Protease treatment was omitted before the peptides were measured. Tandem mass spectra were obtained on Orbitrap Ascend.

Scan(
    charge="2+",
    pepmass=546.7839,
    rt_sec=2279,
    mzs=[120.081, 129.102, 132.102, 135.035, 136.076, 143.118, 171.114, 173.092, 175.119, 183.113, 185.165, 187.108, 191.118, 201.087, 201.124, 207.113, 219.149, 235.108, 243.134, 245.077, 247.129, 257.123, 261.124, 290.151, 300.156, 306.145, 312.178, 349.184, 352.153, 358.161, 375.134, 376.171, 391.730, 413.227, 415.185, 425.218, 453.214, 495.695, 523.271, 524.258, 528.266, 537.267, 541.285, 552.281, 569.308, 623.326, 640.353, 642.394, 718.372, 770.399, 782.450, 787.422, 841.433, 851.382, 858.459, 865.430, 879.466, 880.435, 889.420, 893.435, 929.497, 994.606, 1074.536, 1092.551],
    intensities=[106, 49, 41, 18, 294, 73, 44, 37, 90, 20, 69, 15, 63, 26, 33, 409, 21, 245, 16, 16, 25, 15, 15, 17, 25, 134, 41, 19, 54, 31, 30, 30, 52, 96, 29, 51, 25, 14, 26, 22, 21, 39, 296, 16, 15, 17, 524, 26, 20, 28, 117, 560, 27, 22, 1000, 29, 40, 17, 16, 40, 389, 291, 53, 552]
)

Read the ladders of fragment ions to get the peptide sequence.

Precursor neutral mass is 1091.553 Da (m/z 546.7839, charge state 2+).

y ions: C-terminus first, starting mass water plus a proton (19.018):
y1 175.119: +156.101 = R
y2 312.178: +137.059 = H
y3 413.227: +101.049 = T
y4 541.285: +128.058 = Q
y5 640.353: +99.068 = V
y6 787.422: +147.069 = F
y7 858.459: +71.037 = A
y8 929.497: +71.038 = A
Gap from the last y ion to MH+: 163.06 = Y

b ions read from the N-terminal end; the starting point is a proton (1.007):
b2 235.108: +234.101 = possibly A + Y, or F + S, or H + P (order not shown)
b3 306.145: +71.037 = A
b4 453.214: +147.069 = F
b5 552.281: +99.067 = V

The matching sequence is YAAFVQTHR, which has a calculated mass of 1091.551 Da.

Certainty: 99%
Assigned peaks: 175.119 y1; 312.178 y2; 413.227 y3; 541.285 y4; 640.353 y5; 787.422 y6; 858.459 y7; 929.497 y8; 235.108 b2; 306.145 b3; 453.214 b4; 552.281 b5; 523.271 y4-H2O; 524.258 y4-NH3; 623.326 y5-NH3; 770.399 y6-NH3; 841.433 y7-NH3; 207.113 a2; 425.218 a4; 290.151 int(AAF); 120.081 immonium F; 136.076 immonium Y